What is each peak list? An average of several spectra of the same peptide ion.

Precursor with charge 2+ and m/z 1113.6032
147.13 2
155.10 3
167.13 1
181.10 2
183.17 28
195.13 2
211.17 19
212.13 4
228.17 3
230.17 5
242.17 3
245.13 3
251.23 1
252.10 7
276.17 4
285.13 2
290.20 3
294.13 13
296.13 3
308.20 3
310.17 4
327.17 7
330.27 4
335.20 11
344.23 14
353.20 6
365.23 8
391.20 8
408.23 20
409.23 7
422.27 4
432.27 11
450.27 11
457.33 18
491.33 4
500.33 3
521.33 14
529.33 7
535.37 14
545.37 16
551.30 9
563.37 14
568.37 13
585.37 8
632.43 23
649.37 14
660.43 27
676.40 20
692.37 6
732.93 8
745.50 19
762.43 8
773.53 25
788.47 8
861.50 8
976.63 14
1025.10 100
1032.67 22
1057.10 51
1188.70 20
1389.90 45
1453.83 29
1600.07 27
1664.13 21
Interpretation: LPPGPTPLPFIGNYLQLNM(+15.99)K
Conf.: 99%
Competing matches: -
Modified residues: oxidation on M19
Chemical formula: C105H164N24O27S
Explained intensity: 46%
Order not shown by the fragments: P5-T6, P9-Y14
Peak identities:
147.13 → y1
183.17 → a2
211.17 → b2
276.17 → y2-H2O
290.20 → b3-H2O
294.13 → y2
308.20 → b3
365.23 → b4
391.20 → y3-NH3
408.23 → y3
409.23 → y3 13C
521.33 → y4
535.37 → a6
545.37 → b6-H2O
563.37 → b6
632.43 → a7
649.37 → y5
660.43 → b7
745.50 → a8
762.43 → y6
773.53 → b8
1057.10 → y19++
1453.83 → y12
1664.13 → y14

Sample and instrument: The sample was sourced from Rattus norvegicus. Which fragmentation method? CID. Fragment m/z values are accurate only to about 0.5.